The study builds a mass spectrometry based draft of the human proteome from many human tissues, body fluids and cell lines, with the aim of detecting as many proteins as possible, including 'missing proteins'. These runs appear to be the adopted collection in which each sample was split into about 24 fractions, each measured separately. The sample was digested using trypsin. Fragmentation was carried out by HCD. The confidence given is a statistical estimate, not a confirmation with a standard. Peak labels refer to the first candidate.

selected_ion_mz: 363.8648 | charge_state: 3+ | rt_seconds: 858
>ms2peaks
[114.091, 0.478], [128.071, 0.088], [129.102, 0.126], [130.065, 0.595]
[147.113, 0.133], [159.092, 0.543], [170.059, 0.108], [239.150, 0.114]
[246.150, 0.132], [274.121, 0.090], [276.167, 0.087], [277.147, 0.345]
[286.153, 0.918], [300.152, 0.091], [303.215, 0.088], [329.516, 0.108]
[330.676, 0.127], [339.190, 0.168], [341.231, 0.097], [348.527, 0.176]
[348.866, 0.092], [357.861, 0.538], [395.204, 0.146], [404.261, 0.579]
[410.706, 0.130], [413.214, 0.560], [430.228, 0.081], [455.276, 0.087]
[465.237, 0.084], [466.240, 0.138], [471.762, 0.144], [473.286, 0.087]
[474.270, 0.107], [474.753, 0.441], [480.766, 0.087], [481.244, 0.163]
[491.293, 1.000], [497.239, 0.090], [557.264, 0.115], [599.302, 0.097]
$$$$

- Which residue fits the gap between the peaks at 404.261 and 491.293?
  The peaks are 87.032 apart, matching serine (S) with residue mass 87.032.

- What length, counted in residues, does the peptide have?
  Residue count: 8.

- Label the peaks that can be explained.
  a1	114.091
y1-H2O	129.102
y1	147.113
immonium W	159.092
y4 2+	246.150
int(WS)	274.121
b4 2+	300.152
y2	303.215
y5-NH3 2+	330.676
y5 2+	339.190
parent-H2O 3+	357.861
b3-H2O	395.204
y3	404.261
b3	413.214
y7-NH3 2+	466.240
y4-H2O	473.286
y4-NH3	474.270
y7 2+	474.753
y4	491.293

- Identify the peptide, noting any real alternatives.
    [Acetyl]-VRDWSTRK (prob. 99%)